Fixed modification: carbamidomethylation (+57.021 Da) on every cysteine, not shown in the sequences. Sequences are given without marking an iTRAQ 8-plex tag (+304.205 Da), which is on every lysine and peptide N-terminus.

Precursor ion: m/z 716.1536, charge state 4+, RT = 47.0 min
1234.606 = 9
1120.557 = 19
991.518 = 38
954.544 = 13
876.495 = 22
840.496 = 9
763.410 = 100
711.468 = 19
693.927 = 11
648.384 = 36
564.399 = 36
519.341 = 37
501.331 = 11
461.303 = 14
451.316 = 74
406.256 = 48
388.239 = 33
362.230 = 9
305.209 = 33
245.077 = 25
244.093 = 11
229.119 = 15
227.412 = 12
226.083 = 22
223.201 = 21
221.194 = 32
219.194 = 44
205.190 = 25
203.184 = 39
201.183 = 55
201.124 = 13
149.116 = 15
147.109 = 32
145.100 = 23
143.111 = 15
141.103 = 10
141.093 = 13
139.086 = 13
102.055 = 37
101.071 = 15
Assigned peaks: y1 +K at 451.316 | y2 +L at 564.399 | y3 +F at 711.468 | y5 +NE at 954.544 | y6²⁺ +K at 693.927 | b1 +T at 406.256 | b2 +I at 519.341 | b3 +E at 648.384 | b4 +D at 763.410 | b5 +L at 876.495 | b6 +D at 991.518 | b7 +E at 1120.557 | b8 +N at 1234.606 | b2-H2O at 501.331 | internal DL-CO at 201.124 | internal EN-H2O at 226.083 | internal DL at 229.119 | internal EN at 244.093 | internal ED at 245.077 | Imm-Q at 101.071 | Imm-E at 102.055 | intact tag at 305.209
Peptide: TIEDLDENQLKNEFLK (99%)
Modifications: only the fixed ones; Mass error: -3.4 ppm; Matched intensity: 61%; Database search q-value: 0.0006; Source protein: Sugar phosphate phosphatase (ARMT1, A0A8C2RVX4); Residues whose order the peaks leave open: Q9-L10, N12-E13

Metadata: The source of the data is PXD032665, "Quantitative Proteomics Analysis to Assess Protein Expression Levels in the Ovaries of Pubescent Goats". The sample was obtained from Capra hircus. Recorded for this sample: strain: Anhui white goat; material: ovary; itraq mix: prepubertal and pubertal ovaries. Enzyme: trypsin. Measurements were performed with Q Exactive HF as the instrument.